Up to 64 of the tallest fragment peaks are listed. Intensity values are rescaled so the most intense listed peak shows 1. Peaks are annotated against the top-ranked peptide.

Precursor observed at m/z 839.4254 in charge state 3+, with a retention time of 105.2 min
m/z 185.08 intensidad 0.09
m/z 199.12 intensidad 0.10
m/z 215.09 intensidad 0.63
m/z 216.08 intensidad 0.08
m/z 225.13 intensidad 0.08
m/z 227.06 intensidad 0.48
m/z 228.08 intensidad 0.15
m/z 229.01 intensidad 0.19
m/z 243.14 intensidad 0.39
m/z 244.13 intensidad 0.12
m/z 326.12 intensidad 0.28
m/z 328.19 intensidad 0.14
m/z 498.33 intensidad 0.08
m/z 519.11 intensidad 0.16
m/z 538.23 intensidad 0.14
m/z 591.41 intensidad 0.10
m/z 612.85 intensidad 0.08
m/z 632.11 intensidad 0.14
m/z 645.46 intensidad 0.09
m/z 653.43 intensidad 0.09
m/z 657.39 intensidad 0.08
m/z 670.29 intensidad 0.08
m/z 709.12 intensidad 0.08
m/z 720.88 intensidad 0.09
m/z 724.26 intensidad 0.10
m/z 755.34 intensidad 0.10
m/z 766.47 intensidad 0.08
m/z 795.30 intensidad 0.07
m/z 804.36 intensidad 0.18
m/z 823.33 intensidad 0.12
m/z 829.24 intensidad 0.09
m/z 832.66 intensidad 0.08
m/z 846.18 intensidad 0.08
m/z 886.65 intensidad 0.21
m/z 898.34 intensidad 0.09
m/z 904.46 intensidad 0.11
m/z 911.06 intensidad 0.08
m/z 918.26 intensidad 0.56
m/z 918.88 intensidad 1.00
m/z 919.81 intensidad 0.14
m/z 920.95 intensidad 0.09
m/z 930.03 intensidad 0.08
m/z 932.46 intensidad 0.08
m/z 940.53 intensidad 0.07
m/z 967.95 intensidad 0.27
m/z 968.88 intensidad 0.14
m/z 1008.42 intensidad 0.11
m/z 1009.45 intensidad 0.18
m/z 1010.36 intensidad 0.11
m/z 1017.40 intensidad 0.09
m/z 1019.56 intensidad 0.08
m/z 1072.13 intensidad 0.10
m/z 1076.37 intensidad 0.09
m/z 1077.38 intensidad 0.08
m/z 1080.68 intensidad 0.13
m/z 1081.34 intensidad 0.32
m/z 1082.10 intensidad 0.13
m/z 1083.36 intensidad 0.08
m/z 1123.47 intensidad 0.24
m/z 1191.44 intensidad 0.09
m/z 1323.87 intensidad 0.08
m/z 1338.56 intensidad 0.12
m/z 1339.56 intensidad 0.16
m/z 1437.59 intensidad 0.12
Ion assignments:
918.88  y16++
215.09  a2+
227.06  y2-NH3+ or b4++
243.14  b2+
1081.34  y19++
967.95  y17++
804.36  y14++
328.19  a3+
1338.56  y11+
1437.59  y12+
1008.42  b9+
904.46  y7+
1072.13  y19-H2O++
755.34  y13++
720.88  b13++
1191.44  y10+
653.43  a6+
1076.37  y9+
670.29  y11++
612.85  y16+++
225.13  b2-H2O+
795.30  y14-H2O++
Putative peptide: EILPEVPMVAVFDTAFHQTM(+15.99)PK
How sure: confident
Calculated mass: 2515.2491 Da | Error: +2.1 ppm | Explained intensity: 47% | Backbone bonds with an ion: 11 of 21 | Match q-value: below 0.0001 | Order not shown by the fragments: E1-I2, P4-E5, P7-M8, T14-A15, F16-K22

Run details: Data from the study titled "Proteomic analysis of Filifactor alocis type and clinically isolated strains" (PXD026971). Species: Filifactor alocis. Sample conditions: material: cells; medium: fastidious anaerobe agar; time: 3 days; extract: tryptic digest (PreOmics iST). The enzyme used for digestion was trypsin. Fragmentation was carried out by HCD, with Orbitrap Fusion as the instrument. Fragment m/z values are accurate only to about 0.5.